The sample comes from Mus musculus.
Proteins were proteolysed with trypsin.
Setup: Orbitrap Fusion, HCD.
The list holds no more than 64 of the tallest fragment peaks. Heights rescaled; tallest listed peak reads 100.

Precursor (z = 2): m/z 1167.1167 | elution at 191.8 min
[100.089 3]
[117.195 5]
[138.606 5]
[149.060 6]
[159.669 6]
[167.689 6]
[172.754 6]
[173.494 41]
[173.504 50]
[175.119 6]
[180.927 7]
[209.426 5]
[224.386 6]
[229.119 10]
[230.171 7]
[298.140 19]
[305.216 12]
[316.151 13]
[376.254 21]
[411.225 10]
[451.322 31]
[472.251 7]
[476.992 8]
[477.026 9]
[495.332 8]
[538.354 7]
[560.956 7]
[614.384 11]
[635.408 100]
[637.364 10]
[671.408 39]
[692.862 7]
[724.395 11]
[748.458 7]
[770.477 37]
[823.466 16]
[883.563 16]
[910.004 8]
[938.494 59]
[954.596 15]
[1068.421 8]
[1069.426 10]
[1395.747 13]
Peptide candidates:
1. [TMTpro]-AFNSVDPTFDNSVPSK[TMTpro] | confident
Modified residues: a TMTpro tag on the N-terminus and a TMTpro tag on K16
Chemical formula: C92[13C]14H163N21[15N]4O33
Theoretical neutral mass: 2332.2196 Da
Bond coverage: 8 of 15
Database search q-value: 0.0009
Source protein: DnaJ homolog subfamily C member 2 (Dnajc2, P54103)
Residues whose order the peaks leave open: F2-N3, P7-V13
Annotated peaks: y1 +K[TMTpro] (451.32), y2 +S (538.35), y3 +P (635.41), y10 (1395.75), b1 +[TMTpro]-A (376.25), b3 +FN (637.36), b4 +S (724.40), b5 +V (823.47), b6 +D (938.49), a2 (495.33), tag ion (305.22)